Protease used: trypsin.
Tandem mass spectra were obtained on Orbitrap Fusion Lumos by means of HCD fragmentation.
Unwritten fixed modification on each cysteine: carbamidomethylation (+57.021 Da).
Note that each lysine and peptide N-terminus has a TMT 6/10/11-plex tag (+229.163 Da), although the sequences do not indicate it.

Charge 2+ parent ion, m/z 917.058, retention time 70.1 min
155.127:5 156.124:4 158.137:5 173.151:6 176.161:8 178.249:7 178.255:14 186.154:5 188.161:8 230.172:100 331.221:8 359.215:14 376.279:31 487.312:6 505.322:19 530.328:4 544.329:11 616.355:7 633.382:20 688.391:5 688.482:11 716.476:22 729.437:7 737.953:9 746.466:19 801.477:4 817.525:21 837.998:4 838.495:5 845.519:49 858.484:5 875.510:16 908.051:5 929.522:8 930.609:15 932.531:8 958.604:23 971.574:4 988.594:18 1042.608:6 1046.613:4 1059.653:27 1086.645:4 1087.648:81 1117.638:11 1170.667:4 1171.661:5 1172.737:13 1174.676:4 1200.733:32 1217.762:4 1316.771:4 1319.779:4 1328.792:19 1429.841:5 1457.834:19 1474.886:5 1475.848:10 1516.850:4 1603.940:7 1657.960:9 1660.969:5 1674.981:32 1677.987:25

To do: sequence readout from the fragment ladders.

A precursor at m/z 917.058 with charge 2+ means a neutral mass of 1832.101 Da.

The y series is read from the C-terminus and starts from water plus a proton (19.018):
y1 376.279: +357.261 = K(+229.16)
y2 505.322: +129.043 = E
y3 633.382: +128.060 = Q
y4 746.466: +113.084 = L/I
y5 875.510: +129.044 = E
y6 988.594: +113.084 = L/I
y7 1117.638: +129.044 = E
y8 1474.886: +357.248 = K(+229.16)
Gap between the last y ion and the whole peptide (MH+): 358.22 = E with the terminal +229.16

b series, read from the N-terminus, starting from a proton (1.007):
b1 359.215: +358.208 = E with the terminal +229.16
b2 716.476: +357.261 = K(+229.16)
b3 845.519: +129.043 = E
b4 958.604: +113.085 = L/I
b5 1087.648: +129.044 = E
b6 1200.733: +113.085 = L/I
b7 1328.792: +128.059 = Q
b8 1457.834: +129.042 = E
The last b ion falls 357.26 short of MH+ minus water, which corresponds to K(+229.16)

Answer: the peptide is EKEIEIQEK, with calculated mass 1832.086 Da. The mass differences alone cannot distinguish L from I.

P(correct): 0.99
Assignments: 376.28: y1; 505.32: y2; 633.38: y3; 746.47: y4; 875.51: y5; 988.59: y6; 1117.64: y7; 1474.89: y8; 737.95: y8++; 359.22: b1; 716.48: b2; 845.52: b3; 958.60: b4; 1087.65: b5; 544.33: b5++; 1200.73: b6; 1328.79: b7; 1457.83: b8; 487.31: y2-H2O; 616.36: y3-NH3; 729.44: y4-NH3; 858.48: y5-NH3; 971.57: y6-NH3; 331.22: a1; 688.48: a2; 817.53: a3; 930.61: a4; 1059.65: a5; 1172.74: a6; 1429.84: a8; 908.05: precursor-H2O++; 230.17: tag ion